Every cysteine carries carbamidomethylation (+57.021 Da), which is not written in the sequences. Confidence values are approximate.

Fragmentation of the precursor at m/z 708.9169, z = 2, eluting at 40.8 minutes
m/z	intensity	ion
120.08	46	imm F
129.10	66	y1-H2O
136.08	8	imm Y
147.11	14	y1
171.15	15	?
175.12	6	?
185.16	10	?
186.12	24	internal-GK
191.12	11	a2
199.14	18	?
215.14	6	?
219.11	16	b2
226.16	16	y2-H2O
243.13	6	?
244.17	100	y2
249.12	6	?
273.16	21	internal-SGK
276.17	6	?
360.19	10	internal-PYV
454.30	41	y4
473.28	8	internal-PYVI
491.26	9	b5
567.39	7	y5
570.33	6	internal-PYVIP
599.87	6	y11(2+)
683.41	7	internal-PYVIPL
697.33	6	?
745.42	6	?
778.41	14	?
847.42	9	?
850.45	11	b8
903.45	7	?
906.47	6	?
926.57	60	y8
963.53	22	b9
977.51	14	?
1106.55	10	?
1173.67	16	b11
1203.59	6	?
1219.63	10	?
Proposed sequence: FASGKPYVIPLPK [near certain, 99%]
Elemental formula: C70H109N15O16
Calculated mass: 1415.8177 Da
Share of listed intensity explained: 77%
Bonds covered: 6 of 12
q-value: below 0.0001
From protein: Polyketide synthase (GPY51_15770, A0A6L9JRD0)
Residues: 83-95
Measured neutral mass: 1415.819 Da
Likely also present: VVLEAQGEVAGFAK/2 at m/z 709.39, with 199.14 b2 | 778.41 y8 | 906.47 y9 | 977.51 y10 | 1106.55 y11 | 1219.63 y12

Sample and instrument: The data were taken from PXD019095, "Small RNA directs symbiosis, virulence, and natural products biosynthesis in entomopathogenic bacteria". The sample comes from Photorhabdus laumondii. For digestion, trypsin was used. The instrument in this experiment was Q Exactive.